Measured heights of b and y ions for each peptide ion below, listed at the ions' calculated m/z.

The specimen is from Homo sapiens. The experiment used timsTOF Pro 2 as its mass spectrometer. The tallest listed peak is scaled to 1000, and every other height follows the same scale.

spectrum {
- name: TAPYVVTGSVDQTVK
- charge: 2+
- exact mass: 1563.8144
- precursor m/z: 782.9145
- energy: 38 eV
Ion m/z|rel_int|ion
347.229|323|y3
433.208|520|b4
475.287|461|y4
532.277|618|b5
590.314|353|y5
631.345|294|b6
689.383|363|y6
732.393|137|b7
776.415|373|y7
789.414|549|b8
833.436|510|y8
876.446|294|b9
934.484|990|y9
1033.552|1000|y10
1090.542|98|b11
1132.621|284|y11
1295.684|480|y12
1392.737|108|y13
}

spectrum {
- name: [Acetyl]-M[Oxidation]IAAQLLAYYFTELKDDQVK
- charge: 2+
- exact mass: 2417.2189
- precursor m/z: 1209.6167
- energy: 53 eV
Ion m/z|rel_int|ion
246.181|394|y2
303.137|754|b2
374.174|918|b3
445.212|1000|b4
573.270|853|b5
604.294|935|y5
686.354|951|b6
799.438|803|b7
870.475|803|b8
974.515|705|y8
1033.539|902|b9
1222.631|820|y10
1343.670|213|b11
1385.695|524|y11
1548.758|410|y12
1619.795|754|y13
}

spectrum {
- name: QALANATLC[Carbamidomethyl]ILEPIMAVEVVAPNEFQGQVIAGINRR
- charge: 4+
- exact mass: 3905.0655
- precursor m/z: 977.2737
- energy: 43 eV
Ion m/z|rel_int|ion
384.224|427|b4
498.267|646|b5
542.323|708|y10 2+
569.304|524|b6
606.352|134|y11 2+
670.352|305|b7
679.886|708|y12 2+
744.408|573|y13 2+
783.436|829|b8
799.490|122|y7
849.955|463|y15 2+
885.474|1000|y16 2+
935.008|780|y17 2+
943.467|293|b9
984.542|134|y18 2+
1049.064|317|y19 2+
1056.551|122|b10
1098.598|561|y20 2+
1134.116|671|y21 2+
1199.637|134|y22 2+
1256.179|244|y23 2+
1298.677|841|b12
1304.705|390|y24 2+
1369.226|293|y25 2+
1425.768|122|y26 2+
}

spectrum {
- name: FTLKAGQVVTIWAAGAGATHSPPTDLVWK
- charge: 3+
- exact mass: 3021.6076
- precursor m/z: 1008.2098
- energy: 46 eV
Ion m/z|rel_int|ion
333.192|390|y2
472.782|610|b9 2+
490.302|390|b4
523.306|610|b10 2+
561.340|864|b5
590.311|864|y10 2+
708.406|949|b13 2+
740.383|203|y14 2+
944.556|356|b9
955.525|1000|y8
1034.552|475|b21 2+
1179.616|508|y10
1231.645|186|y24 2+
1267.164|864|y25 2+
1296.184|237|b26 2+
1387.753|169|y27 2+
1607.818|491|y16
}

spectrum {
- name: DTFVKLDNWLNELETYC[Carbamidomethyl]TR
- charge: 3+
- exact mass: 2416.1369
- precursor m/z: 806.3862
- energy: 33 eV
Ion m/z|rel_int|ion
276.167|228|y2
364.150|389|b3
415.179|235|y6 2+
436.197|221|y3
463.219|369|b4
467.237|242|b8 2+
560.277|269|b9 2+
591.314|74|b5
593.264|215|y9 2+
599.261|624|y4
616.819|376|b10 2+
649.806|510|y10 2+
673.841|335|b11 2+
700.308|416|y5
704.398|87|b6
738.362|275|b12 2+
819.425|67|b7
829.351|1000|y6
933.468|295|b8
942.435|208|y7
1027.504|74|y16 2+
1071.478|329|y8
1071.496|262|b17 2+
1119.547|396|b9
1185.521|456|y9
1232.631|195|b10
1346.674|141|b11
1475.717|74|b12
1598.727|67|y12
}

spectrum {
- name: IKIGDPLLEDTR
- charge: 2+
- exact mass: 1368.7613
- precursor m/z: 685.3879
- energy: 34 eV
Ion m/z|rel_int|ion
242.186|615|b2
276.167|974|y2
355.270|1000|b3
391.194|321|y3
412.292|397|b4
520.236|167|y4
527.319|859|b5
633.320|564|y5
843.457|885|y7
958.484|321|y8
1015.505|282|y9
1094.609|526|b10
1128.589|692|y10
}

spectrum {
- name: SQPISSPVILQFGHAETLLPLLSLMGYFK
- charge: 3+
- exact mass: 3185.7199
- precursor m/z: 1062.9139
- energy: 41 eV
Ion m/z|rel_int|ion
513.267|155|b5
758.391|183|y6
846.441|718|b16 2+
945.513|352|y17 2+
1058.575|761|b20 2+
1071.591|648|y9
1083.077|338|y19 2+
1139.619|803|y20 2+
1168.643|338|y10
1294.221|141|y23 2+
1337.238|1000|b25 2+
1337.737|366|y24 2+
1381.254|605|y25 2+
1486.322|761|y27 2+
1695.939|549|y15
}

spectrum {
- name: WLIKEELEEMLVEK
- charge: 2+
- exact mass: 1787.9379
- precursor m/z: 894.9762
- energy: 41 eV
Ion m/z|rel_int|ion
276.155|128|y2
300.171|681|b2
375.224|1000|y3
413.255|702|b3
488.308|149|y4
541.350|117|b4
619.348|415|y5
670.392|681|b5
748.391|255|y6
799.435|138|b6
877.434|255|y7
912.519|681|b7
990.518|106|y8
1119.560|351|y9
1170.604|213|b9
1248.603|542|y10
1301.645|255|b10
1376.698|670|y11
1414.729|266|b11
1489.782|213|y12
1513.797|245|b12
1642.840|213|b13
}

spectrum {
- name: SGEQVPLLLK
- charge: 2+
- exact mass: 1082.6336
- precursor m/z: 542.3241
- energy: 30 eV
Ion m/z|rel_int|ion
260.197|423|y2
274.103|252|b3
373.281|721|y3
402.162|207|b4
486.365|514|y4
501.230|90|b5
583.418|1000|y5
598.283|324|b6
682.486|766|y6
810.545|207|y7
939.587|432|y8
996.609|261|y9
}

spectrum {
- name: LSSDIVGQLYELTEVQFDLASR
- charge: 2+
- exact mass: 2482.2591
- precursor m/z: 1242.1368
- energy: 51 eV
Ion m/z|rel_int|ion
288.155|279|b3
333.188|558|y3
403.182|1000|b4
516.266|256|b5
561.299|256|y5
708.367|535|y6
836.426|326|y7
913.499|884|b9
1076.562|233|b10
}

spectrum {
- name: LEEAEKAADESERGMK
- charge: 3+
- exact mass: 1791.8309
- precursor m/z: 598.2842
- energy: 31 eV
Ion m/z|rel_int|ion
243.134|464|b2
354.179|411|y6 2+
372.177|339|b3
418.700|339|y7 2+
443.214|89|b4
476.214|393|y8 2+
511.732|420|y9 2+
547.251|125|y10 2+
611.298|1000|y11 2+
675.820|107|y12 2+
707.350|196|y6
711.338|544|y13 2+
758.350|98|b14 2+
771.388|98|b7
775.859|125|y14 2+
836.393|339|y7
840.381|661|y15 2+
951.420|420|y8
957.452|312|b9
1022.457|777|y9
1086.495|196|b10
1093.494|268|y10
1221.589|366|y11
1350.632|134|y12
}